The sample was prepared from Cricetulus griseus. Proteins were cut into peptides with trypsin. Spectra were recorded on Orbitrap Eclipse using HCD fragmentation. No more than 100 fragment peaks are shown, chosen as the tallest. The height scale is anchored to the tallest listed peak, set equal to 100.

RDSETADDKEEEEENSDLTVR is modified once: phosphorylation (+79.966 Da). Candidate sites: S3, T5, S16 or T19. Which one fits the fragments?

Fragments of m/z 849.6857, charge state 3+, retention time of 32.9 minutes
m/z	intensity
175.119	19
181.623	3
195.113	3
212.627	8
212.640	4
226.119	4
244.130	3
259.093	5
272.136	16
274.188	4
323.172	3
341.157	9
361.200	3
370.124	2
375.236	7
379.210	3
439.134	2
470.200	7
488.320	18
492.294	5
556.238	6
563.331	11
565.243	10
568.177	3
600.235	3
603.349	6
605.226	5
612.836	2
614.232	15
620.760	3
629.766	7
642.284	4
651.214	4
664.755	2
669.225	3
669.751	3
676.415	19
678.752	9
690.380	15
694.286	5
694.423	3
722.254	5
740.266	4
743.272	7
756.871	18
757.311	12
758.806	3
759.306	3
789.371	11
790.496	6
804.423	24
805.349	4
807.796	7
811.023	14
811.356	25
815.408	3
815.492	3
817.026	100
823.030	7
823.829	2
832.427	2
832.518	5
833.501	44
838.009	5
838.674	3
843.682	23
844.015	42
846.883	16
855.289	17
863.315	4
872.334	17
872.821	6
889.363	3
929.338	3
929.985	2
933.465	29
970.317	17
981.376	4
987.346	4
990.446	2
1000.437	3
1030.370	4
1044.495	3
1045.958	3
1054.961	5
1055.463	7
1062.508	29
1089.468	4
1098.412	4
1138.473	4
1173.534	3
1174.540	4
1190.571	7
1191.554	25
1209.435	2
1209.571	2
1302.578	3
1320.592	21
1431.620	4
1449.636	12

S3, not T5, is consistent with b4 at 568.177, y17 2+ at 990.446 and y18 2+ at 1054.961. What is seen for y8 at 933.465, y9 at 1062.508 and y10 at 1191.554 fits S3 and does not fit S16. Placement on S3 fits y8 at 933.465, y9 at 1062.508 and y10 at 1191.554; placement on T19 does not. The site is S3: RDS(ph)ETADDKEEEEENSDLTVR.

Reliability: very strong
Peak labels: 817.026 [prec-H3PO4 3+]; 844.015 [prec-NH3 3+]; 1062.508 [y9]; 933.465 [y8]; 1191.554 [y10]; 804.423 [y7]; 843.682 [prec-H2O 3+]; 1320.592 [y11]; 175.119 [y1]; 488.320 [y4]; 970.317 [b8]; 855.289 [b7]; 872.334 [b8-H3PO4]; 846.883 [y14 2+]; 272.136 [b2]; 614.232 [b10 2+]; 690.380 [y6]; 757.311 [b7-H3PO4]; 1449.636 [y12]; 789.371 [y13 2+]; 565.243 [b10-H3PO4 2+]; 678.752 [b11 2+]; 341.157 [b3-H3PO4]; 1055.463 [y18 2+ isotope]; 807.796 [b13 2+]; 743.272 [b12 2+]; 470.200 [b4-H3PO4]; 629.766 [b11-H3PO4 2+]; 375.236 [y3]; 603.349 [y5]; 722.254 [b6-H2O]; 1054.961 [y18 2+]; 605.226 [b10-H2O 2+]; 259.093 [internal-EE]; 694.286 [b12-H3PO4 2+]; 981.376 [b17-H3PO4 2+]; 651.214 [b5-H2O]; 1030.370 [b17 2+]; 1089.468 [y19-H3PO4 2+]; 740.266 [b6]; 863.315 [b14-H2O 2+]; 1174.540 [y10-H2O isotope]; 1098.412 [b9]; 642.284 [b6-H3PO4]; 274.188 [y2]; 1431.620 [y12-H2O]; 1044.495 [y9-H2O]; 1173.534 [y10-H2O]; 669.751 [b11-H2O 2+]; 669.225 [b5]; 759.306 [y19 3+]; 758.806 [b13-H3PO4 2+]; 929.338 [b15 2+]; 1302.578 [y11-H2O]; 244.130 [internal-DK]; 568.177 [b4]; 1045.958 [y18-H2O 2+]; 1000.437 [b9-H3PO4]; 1209.435 [b10-H2O]; 990.446 [y17 2+]; 439.134 [b3]